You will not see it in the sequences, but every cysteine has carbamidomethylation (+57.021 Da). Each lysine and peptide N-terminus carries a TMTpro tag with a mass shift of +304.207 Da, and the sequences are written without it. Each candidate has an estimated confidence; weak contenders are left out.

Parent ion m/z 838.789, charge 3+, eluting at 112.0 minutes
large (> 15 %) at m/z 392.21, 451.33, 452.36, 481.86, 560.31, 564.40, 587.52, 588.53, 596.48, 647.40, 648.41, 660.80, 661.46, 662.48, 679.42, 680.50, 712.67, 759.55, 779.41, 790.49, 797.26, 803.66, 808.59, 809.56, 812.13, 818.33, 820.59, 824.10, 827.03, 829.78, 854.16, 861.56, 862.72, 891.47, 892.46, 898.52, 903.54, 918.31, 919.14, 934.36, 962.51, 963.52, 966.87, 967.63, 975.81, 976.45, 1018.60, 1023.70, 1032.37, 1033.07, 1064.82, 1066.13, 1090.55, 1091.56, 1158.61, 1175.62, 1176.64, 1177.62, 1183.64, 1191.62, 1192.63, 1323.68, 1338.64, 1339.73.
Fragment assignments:
- y1 +K, 451.33
- y2 +I, 564.40
- y3 +D, 679.42
- y4 +E, 808.59
- y6 +N[Ammonia-loss]L, 1018.60
- y8 +GT, 1176.64
- y9 +F, 1323.68
- y14^2, 934.36
- b1 +S, 392.21
- b3 +PA, 560.31
- b4 +S, 647.40
- b6 +PF, 891.47
- b7 +A, 962.51
- b8 +Q, 1090.55
- b9 +T, 1191.62
- b9^2, 596.48
- b10 +F, 1338.64
- b13^2 +GTN[Ammonia-loss], 797.26
- b14^2 +L, 854.16
- b15^2 +E, 918.31
- b16^2 +D, 975.81
- b17^2 +I, 1032.37
- y5-H2O, 903.54
- y8-H2O, 1158.61
- b9-H2O^2, 587.52
- b17-H2O^2, 1023.70
- y1+i, 452.36
- b4+i, 648.41
- y3+i, 680.50
- y4+i, 809.56
- b6+i, 892.46
- b7+i, 963.52
- b8+i, 1091.56
- y8+i, 1177.62
- b9+i, 1192.63
- b10+i, 1339.73
Top candidate: SPASPFAQTFGTN[Ammonia-loss]LEDIK
Probability: 0.75
Also possible: anything else - 0.25
Precursor neutral mass: 2513.345 Da

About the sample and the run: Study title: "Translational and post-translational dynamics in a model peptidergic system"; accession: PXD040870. Sample organism: Rattus norvegicus. The peptides come from proteins digested with trypsin. Setup: Orbitrap Fusion Lumos, CID. Expect fragment mass errors of up to 0.5 m/z.